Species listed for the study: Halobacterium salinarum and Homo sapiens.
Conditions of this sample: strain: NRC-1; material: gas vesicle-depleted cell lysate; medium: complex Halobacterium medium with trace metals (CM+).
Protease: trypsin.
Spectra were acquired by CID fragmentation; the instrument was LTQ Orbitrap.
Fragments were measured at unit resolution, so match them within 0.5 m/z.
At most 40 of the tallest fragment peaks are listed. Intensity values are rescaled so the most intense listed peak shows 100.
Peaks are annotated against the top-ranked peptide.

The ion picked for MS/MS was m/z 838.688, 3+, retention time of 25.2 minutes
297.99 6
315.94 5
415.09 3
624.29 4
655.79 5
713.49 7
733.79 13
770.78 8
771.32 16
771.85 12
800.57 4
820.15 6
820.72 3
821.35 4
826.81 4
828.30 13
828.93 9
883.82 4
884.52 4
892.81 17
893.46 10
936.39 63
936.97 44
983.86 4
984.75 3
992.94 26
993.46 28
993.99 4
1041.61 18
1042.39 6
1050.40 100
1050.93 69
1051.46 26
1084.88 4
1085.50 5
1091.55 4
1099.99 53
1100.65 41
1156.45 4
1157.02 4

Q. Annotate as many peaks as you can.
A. b4 at 415.09, y5 at 624.29, y10++ at 655.79, y11++ at 713.49, y18+++ at 733.79, y12++ at 770.78, y20+++ at 800.57, y13++ at 828.30, y14-H2O++ at 883.82, y14++ at 892.81, y15++ at 936.39, y16-H2O++ at 983.86, y16++ at 992.94, y17-H2O++ at 1041.61, y17++ at 1050.40, b18++ at 1084.88, y18++ at 1099.99, y19++ at 1156.45

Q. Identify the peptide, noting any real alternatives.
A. DSLVDLSEDDDYDRHDYDQAK [confident, 99%]